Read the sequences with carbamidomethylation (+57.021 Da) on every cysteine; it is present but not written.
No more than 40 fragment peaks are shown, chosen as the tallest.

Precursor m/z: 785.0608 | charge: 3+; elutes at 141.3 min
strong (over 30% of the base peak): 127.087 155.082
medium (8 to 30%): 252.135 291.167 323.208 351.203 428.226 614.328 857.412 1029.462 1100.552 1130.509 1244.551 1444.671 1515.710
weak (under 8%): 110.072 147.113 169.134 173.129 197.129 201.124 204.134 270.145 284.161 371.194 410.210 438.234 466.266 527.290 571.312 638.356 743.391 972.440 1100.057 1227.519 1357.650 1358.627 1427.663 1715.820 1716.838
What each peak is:
147.113  y1
204.134  y2
291.167  y3
428.226  y4
527.290  y5
614.328  y6
857.412  y8
972.440  y9
1029.462  y10
1130.509  y11
1244.551  y12
1357.650  y13
1444.671  y14
1515.710  y15
1715.820  y17
1100.057  y22^2
155.082  b2
252.135  b3
351.203  b4
438.234  b5
638.356  b7
1227.519  y12-NH3
127.087  a2
323.208  a4
169.134  int PV-CO
173.129  int SL-CO
197.129  int PV
201.124  int SL
284.161  int PVS
371.194  int PVSS
571.312  int PVSSLS
110.072  imm H
1100.552  y22^2 iso1
Peptide call: GPPVSSLSLASLNTGDNESVHSGK, probability 0.99
Modifications: none
Molecular formula: C98H161N29O38
Theoretical neutral mass: 2352.1557 Da
Matched intensity: 93%
Bond coverage: 19 of 23
Protein match: Calmodulin-regulated spectrin-associated protein 2 (CAMSAP2, Q08AD1)
Location: 1283-1306
Species: Homo sapiens
Measured neutral mass: 2352.161 Da

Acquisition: Source species: Homo sapiens. The sample: strain: HEK293T; material: cells; method: Q Exactive, data-dependent MS/MS. The enzyme used for digestion was trypsin. Fragmentation used: HCD.